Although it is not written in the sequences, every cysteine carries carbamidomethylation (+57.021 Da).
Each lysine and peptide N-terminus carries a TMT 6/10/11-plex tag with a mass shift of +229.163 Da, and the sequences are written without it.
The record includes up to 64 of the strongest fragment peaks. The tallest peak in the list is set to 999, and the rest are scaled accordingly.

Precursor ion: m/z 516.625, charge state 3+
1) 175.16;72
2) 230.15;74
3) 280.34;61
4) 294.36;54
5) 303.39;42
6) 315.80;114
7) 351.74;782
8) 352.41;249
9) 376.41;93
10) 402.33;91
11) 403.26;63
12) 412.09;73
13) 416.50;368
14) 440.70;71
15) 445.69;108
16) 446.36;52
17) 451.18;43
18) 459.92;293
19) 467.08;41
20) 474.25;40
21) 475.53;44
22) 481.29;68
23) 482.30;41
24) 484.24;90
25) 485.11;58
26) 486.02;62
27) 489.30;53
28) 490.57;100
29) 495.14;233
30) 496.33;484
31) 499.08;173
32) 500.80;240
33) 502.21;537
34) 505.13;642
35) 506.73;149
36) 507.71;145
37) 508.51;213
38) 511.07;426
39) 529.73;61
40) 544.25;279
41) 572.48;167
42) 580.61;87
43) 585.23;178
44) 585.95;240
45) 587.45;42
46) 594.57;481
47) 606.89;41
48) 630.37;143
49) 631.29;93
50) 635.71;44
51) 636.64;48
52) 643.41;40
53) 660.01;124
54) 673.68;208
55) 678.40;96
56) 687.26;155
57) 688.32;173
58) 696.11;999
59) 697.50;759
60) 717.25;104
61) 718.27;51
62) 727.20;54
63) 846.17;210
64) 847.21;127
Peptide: KDESPATWR [secure]
PTMs: only the fixed ones
Calculated mass: 1546.8509 Da
Explained intensity: 32%
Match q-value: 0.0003
Source protein: Protein phosphatase 1 regulatory subunit 12A (PPP1R12A, O14974)
Organism: Homo sapiens
Residues whose order the peaks leave open: none
Peak assignments:
mz,ion
175.16,y1
294.36,b1^2+
315.80,y5^2+
351.74,b2^2+
416.50,b3^2+
459.92,b4^2+
481.29,y8^2+
508.51,b5^2+
511.07,parent-H2O^3+
544.25,b6^2+
587.45,b1
594.57,b7^2+
630.37,y5
678.40,b8-H2O^2+
687.26,b8^2+
717.25,y6
718.27,y6 isotope

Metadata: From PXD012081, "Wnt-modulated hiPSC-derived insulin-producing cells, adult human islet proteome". The analysed material came from Homo sapiens. Experimental condition: run type: fraction series; material: hiPSC-derived pancreatic endocrine cells and adult pancreatic islets (mixed in TMT pool); extract: basic pH reversed-phase peptide fraction. Digestion enzyme: trypsin. These are CID spectra acquired on Orbitrap Fusion. Low-resolution MS/MS; allow 0.5 m/z on fragment masses.